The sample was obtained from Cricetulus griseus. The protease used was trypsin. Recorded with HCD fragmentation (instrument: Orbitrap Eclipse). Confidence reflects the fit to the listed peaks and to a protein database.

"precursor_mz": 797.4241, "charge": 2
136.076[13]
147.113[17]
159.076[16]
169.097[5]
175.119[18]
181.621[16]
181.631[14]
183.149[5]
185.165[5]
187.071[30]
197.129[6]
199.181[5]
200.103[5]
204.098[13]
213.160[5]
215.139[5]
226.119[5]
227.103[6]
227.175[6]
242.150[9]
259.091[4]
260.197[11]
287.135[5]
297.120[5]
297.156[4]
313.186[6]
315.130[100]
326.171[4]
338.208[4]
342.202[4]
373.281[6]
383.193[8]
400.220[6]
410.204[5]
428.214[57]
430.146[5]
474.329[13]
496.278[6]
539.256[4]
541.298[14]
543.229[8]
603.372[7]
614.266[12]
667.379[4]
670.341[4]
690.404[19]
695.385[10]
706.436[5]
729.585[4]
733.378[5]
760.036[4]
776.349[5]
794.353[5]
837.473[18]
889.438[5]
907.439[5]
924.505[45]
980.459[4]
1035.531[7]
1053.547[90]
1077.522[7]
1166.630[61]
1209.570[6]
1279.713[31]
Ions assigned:
- b3, 315.130
- y9, 1053.547
- y10, 1166.630
- b4, 428.214
- y8, 924.505
- y11, 1279.713
- b2, 187.071
- y6, 690.404
- y7, 837.473
- y1, 147.113
- a2, 159.076
- b5, 541.298
- y4, 474.329
- y2, 260.197
- y12-H2O²⁺, 695.385
- internal QL, 242.150
- y5, 603.372
- y9-H2O, 1035.531
- internal LL, 227.175
- internal TL-H2O, 197.129
- y3, 373.281
- a4, 400.220
- internal AQL, 313.186
- internal TL, 215.139
- internal AQ, 200.103
- b3-H2O, 297.120
- internal LL-CO, 199.181
- a3, 287.135
- b4-H2O, 410.204
- b6, 670.341
Assignment: DAQLLESFSETLLK
Conf.: 99%
Mods: none
Calculated mass: 1592.8298 Da
Explained intensity: 73%
Backbone bonds with an ion: 12 of 13